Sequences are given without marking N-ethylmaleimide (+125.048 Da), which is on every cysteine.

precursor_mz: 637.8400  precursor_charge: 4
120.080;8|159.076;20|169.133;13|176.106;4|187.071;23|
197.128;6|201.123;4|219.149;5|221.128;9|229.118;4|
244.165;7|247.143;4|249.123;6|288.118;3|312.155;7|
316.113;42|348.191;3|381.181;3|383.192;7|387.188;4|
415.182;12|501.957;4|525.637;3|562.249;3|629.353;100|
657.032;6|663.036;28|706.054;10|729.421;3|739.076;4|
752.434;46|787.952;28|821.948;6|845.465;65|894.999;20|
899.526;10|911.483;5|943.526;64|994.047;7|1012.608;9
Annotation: 244.17 y(2) +PK; 729.42 y(6); 899.53 y(8) +GL; 1012.61 y(9) +I; 752.43 y(14)(2+); 501.96 y(14)(3+); 787.95 y(15)(2+) +A; 525.64 y(15)(3+); 845.47 y(16)(2+) +D; 895.00 y(17)(2+) +V; 943.53 y(18)(2+) +P; 629.35 y(18)(3+); 994.05 y(19)(2+) +T; 663.04 y(19)(3+); 187.07 b(2) +DA; 316.11 b(3) +E; 415.18 b(4) +V; 562.25 b(5) +F; 159.08 a(2); 288.12 a(3); 387.19 a(4); 169.13 int(PV-CO); 197.13 int(PV); 201.12 int(VT); 219.15 int(VF-CO); 221.13 int(FT-CO); 229.12 int(EV); 247.14 int(VF); 249.12 int(FT); 312.16 int(PVD); 348.19 int(VFT); 383.19 int(PVDA); 120.08 imm(F)
Possible sequences: {"DAEVFTPVDAPSGHIIGLVTREPK": "99%"}
Modifications: none | Precursor error: -0.9 ppm | Share of listed intensity explained: 94% | Backbone bonds with an ion: 13 of 23 | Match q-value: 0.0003 | Precursor neutral mass: 2547.331 Da

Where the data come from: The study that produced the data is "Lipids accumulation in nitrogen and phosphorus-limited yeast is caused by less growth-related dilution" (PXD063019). The study's record names Yarrowia lipolytica and Rhodotorula toruloides. The sample: strain: IFO0880; material: cells; method: label-free data-dependent acquisition, Orbitrap Fusion Lumos. The protein sample was treated with trypsin for digestion. Fragmentation method: HCD.